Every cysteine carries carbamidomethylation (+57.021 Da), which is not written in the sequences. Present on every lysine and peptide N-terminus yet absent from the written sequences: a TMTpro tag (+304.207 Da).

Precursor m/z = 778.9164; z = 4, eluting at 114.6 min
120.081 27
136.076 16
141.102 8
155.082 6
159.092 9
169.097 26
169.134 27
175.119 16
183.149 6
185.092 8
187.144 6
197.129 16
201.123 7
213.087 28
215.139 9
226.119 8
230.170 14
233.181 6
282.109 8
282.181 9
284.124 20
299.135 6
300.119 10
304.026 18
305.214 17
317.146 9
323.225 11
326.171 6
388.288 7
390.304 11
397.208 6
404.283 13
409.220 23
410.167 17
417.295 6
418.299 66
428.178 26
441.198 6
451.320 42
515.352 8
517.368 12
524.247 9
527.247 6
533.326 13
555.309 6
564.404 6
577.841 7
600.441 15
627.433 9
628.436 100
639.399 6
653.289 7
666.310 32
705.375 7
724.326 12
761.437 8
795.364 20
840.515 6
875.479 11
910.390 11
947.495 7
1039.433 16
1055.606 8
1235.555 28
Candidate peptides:
1. LPIPDSQVLTIDPALPVEDAAEDYAR (99%)
Molecular formula: C133[13C]7H223N31[15N]2O46; Calculated mass: 3111.6301 Da; Precursor mass error: +2.1 ppm; Matched intensity: 68%; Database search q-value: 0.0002
Fragment matches: 628.44 [b3] | 418.30 [b1] | 666.31 [y12-NH3++] | 1235.56 [y11] | 213.09 [internal PD] | 169.13 [internal PV-CO] | 428.18 [internal PDSQ] | 169.10 [internal PA] | 409.22 [y3] | 284.12 [internal DPA] | 795.36 [y7] | 305.21 [intact tag] | 175.12 [y1] | 197.13 [internal PV] | 1039.43 [y9] | 136.08 [immonium Y] | 600.44 [a3] | 724.33 [y6] | 910.39 [y8] | 390.30 [a1] | 300.12 [internal PDS] | 215.14 [internal LT] | 524.25 [y4] | 282.18 [internal PAL] | 1055.61 [b7] | 515.35 [b2] | 185.09 [internal PD-CO] | 141.10 [internal PA-CO] | 282.11 [internal PDS-H2O] | 653.29 [y5] | 527.25 [internal PDSQV] | 187.14 [internal LT-CO] | 326.17 [internal IPD] | 441.20 [internal PVED] | 397.21 [internal IDPA] | 840.52 [b5]

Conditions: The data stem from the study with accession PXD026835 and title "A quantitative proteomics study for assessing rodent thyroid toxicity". Organism(s): Rattus norvegicus. The sample: strain: Wistar (RjHan:WI), male; material: liver; fraction: 2. The protease here was trypsin. Acquired on Q Exactive HF with HCD.